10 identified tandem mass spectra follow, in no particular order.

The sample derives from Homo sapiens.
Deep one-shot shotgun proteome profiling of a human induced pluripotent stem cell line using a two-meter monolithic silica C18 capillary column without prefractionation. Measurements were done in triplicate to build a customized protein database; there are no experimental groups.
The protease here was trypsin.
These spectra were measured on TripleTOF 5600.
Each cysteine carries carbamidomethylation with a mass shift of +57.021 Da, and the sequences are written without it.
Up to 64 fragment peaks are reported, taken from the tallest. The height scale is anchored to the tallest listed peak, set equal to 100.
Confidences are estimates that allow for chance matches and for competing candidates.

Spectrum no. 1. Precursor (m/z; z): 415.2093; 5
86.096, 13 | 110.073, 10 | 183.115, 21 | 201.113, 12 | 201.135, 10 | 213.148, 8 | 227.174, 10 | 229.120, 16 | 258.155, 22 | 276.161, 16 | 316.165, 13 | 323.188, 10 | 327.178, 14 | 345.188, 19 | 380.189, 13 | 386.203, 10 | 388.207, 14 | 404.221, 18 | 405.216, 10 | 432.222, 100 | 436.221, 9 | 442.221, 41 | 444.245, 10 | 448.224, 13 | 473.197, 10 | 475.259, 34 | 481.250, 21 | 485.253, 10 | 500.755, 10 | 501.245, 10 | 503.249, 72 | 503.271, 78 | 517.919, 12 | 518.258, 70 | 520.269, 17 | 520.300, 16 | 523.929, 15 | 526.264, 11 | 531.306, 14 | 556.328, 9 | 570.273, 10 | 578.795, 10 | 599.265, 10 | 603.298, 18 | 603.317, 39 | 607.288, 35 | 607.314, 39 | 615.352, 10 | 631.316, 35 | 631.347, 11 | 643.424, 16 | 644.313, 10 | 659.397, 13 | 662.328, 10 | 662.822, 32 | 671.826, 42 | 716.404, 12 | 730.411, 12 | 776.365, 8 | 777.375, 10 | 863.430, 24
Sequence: RTSSAQVEGGVHSLHSYEK
Match confidence: secure
Cleavages seen: 9 of 18
Peak identities: 86.10 = Imm-L/I, 110.07 = Imm-H, 229.12 = VE internal, 258.16 = b2, 316.17 = b6^2, 327.18 = b3-H2O, 345.19 = b3, 380.19 = y6-NH3^2, 386.20 = y10^3, 432.22 = b4, 448.22 = y12^3, 481.25 = y13^3, 485.25 = b5-H2O, 500.76 = y8^2, 501.25 = LHSY internal, 503.25 = b5, 523.93 = y14^3, 570.27 = y10-NH3^2, 578.80 = y10^2, 631.32 = b6, 662.82 = y12-H2O^2, 671.83 = y12^2, 863.43 = y7

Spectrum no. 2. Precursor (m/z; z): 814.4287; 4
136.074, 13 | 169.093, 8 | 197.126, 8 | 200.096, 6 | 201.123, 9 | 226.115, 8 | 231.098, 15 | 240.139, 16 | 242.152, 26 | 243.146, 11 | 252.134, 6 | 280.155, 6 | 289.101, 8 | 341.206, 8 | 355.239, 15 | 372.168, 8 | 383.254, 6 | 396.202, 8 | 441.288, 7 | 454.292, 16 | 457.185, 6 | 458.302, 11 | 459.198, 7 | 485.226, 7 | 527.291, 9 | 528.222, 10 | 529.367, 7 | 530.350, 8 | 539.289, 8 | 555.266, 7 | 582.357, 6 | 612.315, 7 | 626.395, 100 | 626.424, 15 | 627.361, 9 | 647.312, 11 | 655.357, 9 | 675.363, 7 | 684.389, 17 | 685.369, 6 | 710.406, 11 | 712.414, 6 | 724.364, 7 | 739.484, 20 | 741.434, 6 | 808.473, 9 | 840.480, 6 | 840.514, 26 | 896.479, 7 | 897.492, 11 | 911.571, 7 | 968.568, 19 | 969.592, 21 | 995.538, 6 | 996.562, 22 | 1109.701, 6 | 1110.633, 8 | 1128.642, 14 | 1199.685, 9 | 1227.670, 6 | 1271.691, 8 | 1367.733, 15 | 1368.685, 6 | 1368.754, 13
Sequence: AAVLVQQWVSYADTELIPAACGATLPALGLR
Match confidence: probable
Cleavages seen: 11 of 30
Peak identities: 136.07 = Imm-Y, 231.10 = TE internal, 242.15 = b3, 355.24 = b4, 441.29 = y4-NH3, 457.19 = PAACG internal, 458.30 = y4, 528.22 = PAACGA internal, 582.36 = b6, 626.40 = y6, 675.36 = y14-H2O^2, 684.39 = y14^2, 710.41 = b7, 739.48 = y7, 840.51 = y8, 911.57 = y9, 1128.64 = y11, 1227.67 = b11-H2O, 1367.73 = y14

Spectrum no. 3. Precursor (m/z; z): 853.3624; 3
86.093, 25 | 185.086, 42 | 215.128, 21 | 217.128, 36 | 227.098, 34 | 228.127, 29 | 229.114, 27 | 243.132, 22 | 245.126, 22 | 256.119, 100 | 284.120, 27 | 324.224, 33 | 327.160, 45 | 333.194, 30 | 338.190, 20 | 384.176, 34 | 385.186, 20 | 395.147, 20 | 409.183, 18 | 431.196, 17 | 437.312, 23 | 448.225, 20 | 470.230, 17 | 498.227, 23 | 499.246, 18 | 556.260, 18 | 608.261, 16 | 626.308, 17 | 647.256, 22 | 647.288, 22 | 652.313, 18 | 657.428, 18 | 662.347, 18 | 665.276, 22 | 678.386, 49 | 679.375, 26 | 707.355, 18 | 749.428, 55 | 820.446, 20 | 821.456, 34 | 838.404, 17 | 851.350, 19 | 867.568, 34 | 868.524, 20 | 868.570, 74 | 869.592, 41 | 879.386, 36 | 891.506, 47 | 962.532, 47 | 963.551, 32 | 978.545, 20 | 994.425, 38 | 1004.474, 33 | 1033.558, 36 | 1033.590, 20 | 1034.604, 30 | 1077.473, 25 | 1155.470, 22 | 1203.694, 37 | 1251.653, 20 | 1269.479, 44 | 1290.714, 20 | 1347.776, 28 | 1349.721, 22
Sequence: ADPFSFEGPEIVDCDGCTIDWK
Match confidence: probable
Cleavages seen: 11 of 21
Peak identities: 284.12 = b3, 333.19 = y2, 431.20 = b4, 448.23 = y3, 647.29 = b6-H2O, 662.35 = y5, 665.28 = b6, 851.35 = b8, 879.39 = y7, 994.43 = y8, 1077.47 = b10, 1269.48 = y10

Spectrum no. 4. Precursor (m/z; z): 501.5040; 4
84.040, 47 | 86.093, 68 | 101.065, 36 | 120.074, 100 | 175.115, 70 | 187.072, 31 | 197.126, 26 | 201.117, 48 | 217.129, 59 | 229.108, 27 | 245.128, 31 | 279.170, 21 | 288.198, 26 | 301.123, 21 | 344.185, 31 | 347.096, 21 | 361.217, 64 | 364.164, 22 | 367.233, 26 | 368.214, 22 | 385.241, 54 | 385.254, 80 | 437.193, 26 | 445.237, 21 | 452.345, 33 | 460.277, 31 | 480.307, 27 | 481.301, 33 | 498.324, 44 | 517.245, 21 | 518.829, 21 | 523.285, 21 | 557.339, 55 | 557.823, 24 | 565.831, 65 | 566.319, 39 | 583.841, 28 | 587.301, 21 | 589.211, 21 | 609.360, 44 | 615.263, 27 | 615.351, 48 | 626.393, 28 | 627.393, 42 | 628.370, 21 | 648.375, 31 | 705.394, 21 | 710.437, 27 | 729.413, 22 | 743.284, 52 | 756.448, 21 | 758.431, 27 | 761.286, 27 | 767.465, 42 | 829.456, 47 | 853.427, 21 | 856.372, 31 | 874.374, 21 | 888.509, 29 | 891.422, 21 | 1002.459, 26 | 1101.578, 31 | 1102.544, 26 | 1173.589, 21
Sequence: YHQCATIQLDFQLPIR
Match confidence: probable
Cleavages seen: 10 of 15
Peak identities: 86.09 = Imm-L/I, 175.12 = y1, 288.20 = y2, 301.12 = b2, 385.25 = y3, 481.30 = y4-NH3, 589.21 = b4, 609.36 = y5-NH3, 626.39 = y5, 743.28 = b6-H2O, 756.45 = y6-NH3, 761.29 = b6, 856.37 = b7-H2O, 874.37 = b7, 888.51 = y7, 1002.46 = b8

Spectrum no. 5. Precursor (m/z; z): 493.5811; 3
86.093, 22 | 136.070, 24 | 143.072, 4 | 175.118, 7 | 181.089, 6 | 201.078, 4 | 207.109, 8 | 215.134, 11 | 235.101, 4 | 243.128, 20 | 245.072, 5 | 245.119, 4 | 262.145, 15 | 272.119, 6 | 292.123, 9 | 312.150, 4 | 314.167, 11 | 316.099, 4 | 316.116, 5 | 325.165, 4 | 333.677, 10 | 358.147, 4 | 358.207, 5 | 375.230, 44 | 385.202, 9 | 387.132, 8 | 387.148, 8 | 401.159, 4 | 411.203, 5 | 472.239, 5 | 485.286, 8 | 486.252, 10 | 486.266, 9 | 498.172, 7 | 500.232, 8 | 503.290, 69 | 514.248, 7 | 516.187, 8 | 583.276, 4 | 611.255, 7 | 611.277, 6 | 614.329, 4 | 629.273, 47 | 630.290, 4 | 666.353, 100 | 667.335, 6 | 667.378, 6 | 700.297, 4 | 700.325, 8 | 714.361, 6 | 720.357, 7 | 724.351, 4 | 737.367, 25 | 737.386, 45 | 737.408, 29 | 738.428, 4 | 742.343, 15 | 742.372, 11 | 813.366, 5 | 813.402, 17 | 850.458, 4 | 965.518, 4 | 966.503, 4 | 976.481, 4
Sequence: LEAAEDIAYQLSR
Match confidence: secure
Cleavages seen: 11 of 12
Peak identities: 86.09 = Imm-L/I, 175.12 = y1, 215.13 = a2, 243.13 = b2, 245.12 = y2-NH3, 262.15 = y2, 314.17 = b3, 325.17 = y5-NH3^2, 333.68 = y5^2, 358.21 = y3-NH3, 375.23 = y3, 385.20 = b4, 387.15 = AAED internal, 485.29 = y4-H2O, 486.25 = a5, 486.27 = y4-NH3, 503.29 = y4, 514.25 = b5, 611.28 = b6-H2O, 629.27 = b6, 666.35 = y5, 714.36 = a7, 720.36 = y6-NH3, 724.35 = b7-H2O, 737.39 = y6, 742.37 = b7, 813.40 = b8, 850.46 = y7, 965.52 = y8, 976.48 = b9

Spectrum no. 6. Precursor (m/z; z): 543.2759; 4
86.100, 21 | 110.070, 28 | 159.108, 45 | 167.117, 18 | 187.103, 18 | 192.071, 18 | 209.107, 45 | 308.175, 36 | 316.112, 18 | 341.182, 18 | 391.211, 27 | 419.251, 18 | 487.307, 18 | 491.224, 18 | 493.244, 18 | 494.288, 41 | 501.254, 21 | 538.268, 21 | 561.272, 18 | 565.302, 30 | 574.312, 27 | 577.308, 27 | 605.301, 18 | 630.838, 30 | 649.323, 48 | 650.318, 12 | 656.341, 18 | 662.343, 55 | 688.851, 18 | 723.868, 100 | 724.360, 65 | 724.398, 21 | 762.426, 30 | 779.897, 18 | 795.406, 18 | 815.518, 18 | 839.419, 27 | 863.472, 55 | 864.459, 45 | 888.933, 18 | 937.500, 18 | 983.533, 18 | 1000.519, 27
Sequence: SVAHVTEADLFHTIETLMR
Match confidence: probable
Cleavages seen: 8 of 18
Peak identities: 110.07 = Imm-H, 316.11 = EAD internal, 419.25 = y3, 565.30 = y9-H2O^2, 577.31 = b6-H2O, 630.84 = y10^2, 649.32 = y5, 723.87 = y12^2, 724.36 = b7, 762.43 = y6, 779.90 = y13-NH3^2, 795.41 = b8, 863.47 = y7, 1000.52 = y8

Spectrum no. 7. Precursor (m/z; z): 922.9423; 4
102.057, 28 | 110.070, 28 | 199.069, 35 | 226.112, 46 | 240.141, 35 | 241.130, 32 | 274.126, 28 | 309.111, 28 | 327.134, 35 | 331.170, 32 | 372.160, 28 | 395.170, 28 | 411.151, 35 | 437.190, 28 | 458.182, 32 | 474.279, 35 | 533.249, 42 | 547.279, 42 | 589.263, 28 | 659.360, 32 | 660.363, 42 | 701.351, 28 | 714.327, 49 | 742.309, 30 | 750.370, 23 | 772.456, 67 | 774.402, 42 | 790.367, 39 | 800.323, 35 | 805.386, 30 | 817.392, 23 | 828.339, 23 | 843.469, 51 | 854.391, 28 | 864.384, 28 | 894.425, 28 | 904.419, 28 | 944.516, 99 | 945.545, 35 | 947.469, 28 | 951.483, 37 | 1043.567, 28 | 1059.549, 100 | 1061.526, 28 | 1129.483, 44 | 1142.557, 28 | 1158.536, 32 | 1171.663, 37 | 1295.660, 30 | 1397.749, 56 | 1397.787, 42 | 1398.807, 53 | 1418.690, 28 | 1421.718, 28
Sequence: (ac)-AENTEGDLNSNLLHAPYHTGDPQLDTAIGQWLR
Match confidence: probable
Cleavages seen: 8 of 32
Peak identities: 110.07 = Imm-H, 458.18 = b4, 474.28 = y3, 659.36 = y5, 772.46 = y6, 843.47 = y7, 944.52 = y8, 1059.55 = y9, 1061.53 = y19-NH3^2, 1397.75 = y12

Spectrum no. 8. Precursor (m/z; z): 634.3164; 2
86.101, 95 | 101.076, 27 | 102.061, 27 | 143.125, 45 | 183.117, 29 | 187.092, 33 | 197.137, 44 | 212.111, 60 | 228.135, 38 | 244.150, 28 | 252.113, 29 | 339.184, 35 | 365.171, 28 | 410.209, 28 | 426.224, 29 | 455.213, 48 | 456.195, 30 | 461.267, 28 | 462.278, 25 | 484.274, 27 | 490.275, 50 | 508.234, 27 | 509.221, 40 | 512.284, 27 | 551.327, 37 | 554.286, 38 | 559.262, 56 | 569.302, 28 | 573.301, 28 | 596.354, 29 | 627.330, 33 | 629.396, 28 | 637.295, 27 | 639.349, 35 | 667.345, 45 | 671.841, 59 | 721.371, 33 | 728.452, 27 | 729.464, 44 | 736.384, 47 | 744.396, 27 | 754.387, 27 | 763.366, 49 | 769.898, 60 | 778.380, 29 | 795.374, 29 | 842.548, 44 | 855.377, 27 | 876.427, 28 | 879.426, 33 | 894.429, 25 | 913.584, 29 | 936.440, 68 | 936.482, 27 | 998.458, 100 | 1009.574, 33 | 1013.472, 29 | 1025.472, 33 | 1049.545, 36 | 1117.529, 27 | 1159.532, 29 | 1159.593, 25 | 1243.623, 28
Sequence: ALFGTM(ox)VEEVR
Match confidence: probable
Cleavages seen: 5 of 10
Peak identities: 490.28 = b5, 573.30 = b6-CH4SO, 637.30 = b6, 736.38 = b7, 778.38 = y6, 879.43 = y7, 936.44 = y8

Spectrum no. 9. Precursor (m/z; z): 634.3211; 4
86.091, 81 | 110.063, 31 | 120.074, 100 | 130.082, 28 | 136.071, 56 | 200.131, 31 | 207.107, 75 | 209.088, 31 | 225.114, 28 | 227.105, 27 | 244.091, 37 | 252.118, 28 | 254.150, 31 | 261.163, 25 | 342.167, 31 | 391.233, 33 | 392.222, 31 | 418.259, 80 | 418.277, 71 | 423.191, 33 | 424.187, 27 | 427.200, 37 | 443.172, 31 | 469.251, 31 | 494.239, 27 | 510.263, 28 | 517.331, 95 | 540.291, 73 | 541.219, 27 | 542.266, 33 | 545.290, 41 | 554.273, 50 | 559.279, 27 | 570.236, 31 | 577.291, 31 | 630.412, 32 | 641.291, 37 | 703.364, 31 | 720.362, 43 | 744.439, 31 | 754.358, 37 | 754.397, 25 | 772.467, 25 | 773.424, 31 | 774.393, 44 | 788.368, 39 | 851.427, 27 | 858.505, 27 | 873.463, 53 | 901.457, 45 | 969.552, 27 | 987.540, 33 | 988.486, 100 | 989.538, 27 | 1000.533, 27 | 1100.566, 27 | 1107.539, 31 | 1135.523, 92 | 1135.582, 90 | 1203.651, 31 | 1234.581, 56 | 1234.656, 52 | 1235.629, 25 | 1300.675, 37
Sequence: AYLFAHAVDFVPSEENNLVGTLK
Match confidence: probable
Cleavages seen: 10 of 22
Peak identities: 418.26 = y4, 469.25 = LFAH internal, 517.33 = y5, 559.28 = b10-H2O^2, 630.41 = y6, 703.36 = b6, 774.39 = b7, 858.51 = y8, 873.46 = b8, 969.55 = y9-H2O, 987.54 = y9, 988.49 = b9, 1300.68 = y12

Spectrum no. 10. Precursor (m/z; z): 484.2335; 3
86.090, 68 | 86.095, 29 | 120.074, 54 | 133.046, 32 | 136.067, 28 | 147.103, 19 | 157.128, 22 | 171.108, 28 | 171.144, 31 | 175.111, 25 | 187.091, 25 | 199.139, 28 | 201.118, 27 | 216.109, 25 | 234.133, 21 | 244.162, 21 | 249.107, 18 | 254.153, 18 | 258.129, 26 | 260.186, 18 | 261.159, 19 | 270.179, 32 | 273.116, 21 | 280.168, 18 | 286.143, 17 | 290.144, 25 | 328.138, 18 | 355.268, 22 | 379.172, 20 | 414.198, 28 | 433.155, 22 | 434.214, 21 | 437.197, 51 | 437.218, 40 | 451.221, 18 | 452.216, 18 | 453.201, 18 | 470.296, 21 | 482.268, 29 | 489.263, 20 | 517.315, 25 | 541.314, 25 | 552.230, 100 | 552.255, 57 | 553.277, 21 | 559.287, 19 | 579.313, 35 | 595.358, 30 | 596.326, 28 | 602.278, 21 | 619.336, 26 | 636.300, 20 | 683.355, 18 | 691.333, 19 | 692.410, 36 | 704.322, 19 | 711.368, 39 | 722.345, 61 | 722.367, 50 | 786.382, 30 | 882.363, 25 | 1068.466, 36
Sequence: VVAIGECGLDFDR
Match confidence: probable
Cleavages seen: 6 of 12
Peak identities: 86.10 = Imm-L/I, 270.18 = b3, 273.12 = y2-NH3, 290.14 = y2, 437.22 = y3, 722.35 = y6, 786.38 = b8, 882.36 = y7